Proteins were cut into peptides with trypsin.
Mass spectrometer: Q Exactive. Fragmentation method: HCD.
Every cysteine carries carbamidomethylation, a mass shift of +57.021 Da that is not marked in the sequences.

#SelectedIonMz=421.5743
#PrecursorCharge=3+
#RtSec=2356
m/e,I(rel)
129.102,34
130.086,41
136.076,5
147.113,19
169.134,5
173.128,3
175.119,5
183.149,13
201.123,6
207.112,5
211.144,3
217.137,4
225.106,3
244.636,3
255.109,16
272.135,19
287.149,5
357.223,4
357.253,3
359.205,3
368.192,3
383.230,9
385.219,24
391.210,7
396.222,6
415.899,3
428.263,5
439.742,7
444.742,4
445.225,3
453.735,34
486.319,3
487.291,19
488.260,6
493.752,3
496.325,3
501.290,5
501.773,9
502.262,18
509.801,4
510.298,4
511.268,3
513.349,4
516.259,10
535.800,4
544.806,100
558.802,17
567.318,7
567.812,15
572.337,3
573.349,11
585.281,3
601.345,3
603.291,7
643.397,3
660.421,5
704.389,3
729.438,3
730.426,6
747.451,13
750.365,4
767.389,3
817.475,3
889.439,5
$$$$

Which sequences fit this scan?
DRLMSFRPIK
Probability correct: 0.99
Competing matches: -

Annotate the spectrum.
130.09 -> y1-NH3, 453.74 -> b7++, 129.10 -> y1-H2O, 385.22 -> b3, 272.14 -> b2, 487.29 -> y8-H2O++, 147.11 -> y1, 502.26 -> b8++, 558.80 -> b9++, 255.11 -> b2-NH3, 747.45 -> y6, 183.15 -> internal PI-CO, 516.26 -> b4, 383.23 -> y9+++, 603.29 -> b5, 391.21 -> internal SFR, 488.26 -> internal SFRP, 730.43 -> y6-NH3, 660.42 -> y5, 889.44 -> b7-NH3, 750.37 -> b6, 357.22 -> a3, 513.35 -> y4, 729.44 -> y6-H2O, 445.23 -> b7-NH3++, 415.90 -> prec-NH3+++, 368.19 -> b3-NH3, 496.33 -> y4-NH3, 493.75 -> b8-NH3++, 357.25 -> y3, 643.40 -> y5-NH3, 585.28 -> b5-H2O, 211.14 -> internal PI